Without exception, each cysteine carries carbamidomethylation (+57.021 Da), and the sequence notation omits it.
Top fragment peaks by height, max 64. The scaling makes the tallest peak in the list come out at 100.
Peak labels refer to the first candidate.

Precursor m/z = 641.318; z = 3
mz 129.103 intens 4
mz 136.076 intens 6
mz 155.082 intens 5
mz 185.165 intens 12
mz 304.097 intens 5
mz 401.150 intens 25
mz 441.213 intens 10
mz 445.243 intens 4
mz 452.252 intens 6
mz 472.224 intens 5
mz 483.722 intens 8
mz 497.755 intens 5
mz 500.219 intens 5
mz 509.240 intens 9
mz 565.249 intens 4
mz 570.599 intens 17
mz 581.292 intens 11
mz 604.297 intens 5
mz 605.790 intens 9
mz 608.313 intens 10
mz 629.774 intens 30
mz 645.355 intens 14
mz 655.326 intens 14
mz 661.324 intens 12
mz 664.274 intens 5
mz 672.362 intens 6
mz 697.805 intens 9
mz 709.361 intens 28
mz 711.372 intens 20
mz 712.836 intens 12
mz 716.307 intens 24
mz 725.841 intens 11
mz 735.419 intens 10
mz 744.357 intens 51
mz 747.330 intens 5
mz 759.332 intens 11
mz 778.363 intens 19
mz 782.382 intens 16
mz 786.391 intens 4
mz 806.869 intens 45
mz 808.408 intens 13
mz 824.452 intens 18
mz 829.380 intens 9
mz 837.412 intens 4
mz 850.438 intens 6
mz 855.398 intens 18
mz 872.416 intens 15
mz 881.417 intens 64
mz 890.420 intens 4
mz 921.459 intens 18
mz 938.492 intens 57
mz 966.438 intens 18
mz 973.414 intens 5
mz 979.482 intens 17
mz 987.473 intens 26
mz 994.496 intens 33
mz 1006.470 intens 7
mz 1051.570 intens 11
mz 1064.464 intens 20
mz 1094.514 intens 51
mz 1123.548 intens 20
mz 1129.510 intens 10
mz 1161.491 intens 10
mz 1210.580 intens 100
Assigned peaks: 452.252 [y_4] | 581.292 [y_5 +E] | 744.357 [y_6 +Y] | 881.417 [y_7 +H] | 441.213 [y_7++] | 994.496 [y_8 +L] | 497.755 [y_8++] | 1123.548 [y_9 +E] | 1210.580 [y_10 +S] | 605.790 [y_10++] | 655.326 [y_11++ +V] | 712.836 [y_12++ +D] | 778.363 [y_13++ +M] | 806.869 [y_14++ +G] | 855.398 [y_15++ +P] | 570.599 [y_15+++] | 129.103 [y_1-H2O] | 185.165 [a_2] | 155.082 [PG internal] | 304.097 [GMD internal] | 401.150 [PGMD internal] | 500.219 [PGMDV internal] | 136.076 [imm(Y)]
Assignment: VIPGMDVSELHYEYAAK
Probability correct: 99%
PTMs: none; Bond coverage: 12 of 16; Source protein: Proteasome subunit beta (BN1205_070920, B9PQJ5); Location: 285-301; Observed mass: 1920.932 Da
Apparently also in the isolation window: KPNLEELNIYTVTM[+15.9949]NK, 3+, precursor 641.67. Ions: 509.240 [y_4] | 709.361 [y_6] | 711.372 [b_6] | 824.452 [b_7] | 872.416 [y_7] | 938.492 [b_8]

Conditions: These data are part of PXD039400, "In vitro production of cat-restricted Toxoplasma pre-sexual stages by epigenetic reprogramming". Species in the dataset: Homo sapiens and Toxoplasma gondii RH. Sample details: strain: RH AP2XII-1 mAID / AP2XI-2 mAID; material: infected human foreskin fibroblast cells; genotype: AP2XII-1 and AP2XI-2 conditional double knockdown (auxin-inducible degron); treatment: indole-3-acetic acid (AP2 depletion); time: 48 h; medium: DMEM with 10% fetal bovine serum. Peptides were produced with trypsin as the protease. These spectra were measured on Q Exactive HF.